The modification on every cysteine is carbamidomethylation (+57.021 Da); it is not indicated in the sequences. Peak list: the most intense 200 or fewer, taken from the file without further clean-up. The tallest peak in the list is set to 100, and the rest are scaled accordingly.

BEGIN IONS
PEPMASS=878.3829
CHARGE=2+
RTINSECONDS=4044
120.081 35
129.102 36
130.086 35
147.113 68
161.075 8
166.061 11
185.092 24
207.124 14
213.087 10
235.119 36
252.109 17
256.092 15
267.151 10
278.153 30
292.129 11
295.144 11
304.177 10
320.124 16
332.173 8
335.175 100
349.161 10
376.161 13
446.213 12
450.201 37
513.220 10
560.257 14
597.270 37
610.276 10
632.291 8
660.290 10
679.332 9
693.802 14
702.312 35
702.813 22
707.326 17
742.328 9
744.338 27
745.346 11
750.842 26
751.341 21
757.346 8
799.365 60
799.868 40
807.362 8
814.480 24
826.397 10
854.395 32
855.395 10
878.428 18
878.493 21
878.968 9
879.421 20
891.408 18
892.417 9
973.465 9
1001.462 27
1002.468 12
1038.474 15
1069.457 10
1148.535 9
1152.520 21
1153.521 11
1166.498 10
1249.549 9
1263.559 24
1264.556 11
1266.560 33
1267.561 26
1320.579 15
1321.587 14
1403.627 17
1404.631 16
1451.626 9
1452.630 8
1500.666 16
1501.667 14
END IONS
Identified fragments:
  147.113 y1 +K
  278.153 y2 +M
  335.175 y3 +G
  450.201 y4 +D
  597.270 y5 +F
  744.338 y6 +F
  891.408 y7 +F
  1038.474 y8 +F
  1152.520 y9 +N
  1266.560 y10 +N
  1403.627 y11 +H
  702.312 y11(2+)
  1500.666 y12 +P
  750.842 y12(2+)
  799.365 y13(2+) +P
  256.092 b2 +(+43.01)-DP
  129.102 y1-H2O
  130.086 y1-NH3
  693.802 y11-NH3(2+)
  742.328 y12-NH3(2+)
  207.124 int PH-CO
  235.119 int PH
  252.109 int HN
  267.151 int FF-CO
  295.144 int FF
  320.124 int FDG
  332.173 int PPH
  349.161 int PHN
  376.161 int NNF
  446.213 int PPHN
  513.220 int HNNF
  560.257 int PPHNN
  610.276 int PHNNF
  707.326 int PPHNNF
  757.346 int PHNNFF
  120.081 imm(F)
  702.813 y11(2+)+i
  745.346 y6+i
  751.341 y12(2+)+i
  799.868 y13(2+)+i
  892.417 y7+i
  1153.521 y9+i
  1267.561 y10+i
  1404.631 y11+i
  1501.667 y12+i
Top candidate: (+43.01)-DPPHNNFFFFDGMK, firm, 99%
Molecular formula: C82H106N20O22S | Theoretical neutral mass: 1754.7511 Da | Intensity explained: 72% | Protein match: SUMO-activating enzyme subunit 1 (SAE1, Q9UBE0) | Location: 322-335 | Taxon: Homo sapiens | Measured neutral mass: 1754.751 Da

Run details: Source species: Homo sapiens. Experimental condition: clinical group: histologically normal; time: adult; material: CD4+ T cells; extract: basic reversed-phase peptide fractionation; method: basic reversed-phase fractionation, LTQ Orbitrap Elite; fraction: 15. Enzyme used for proteolysis: trypsin. Precursor fragmentation: HCD.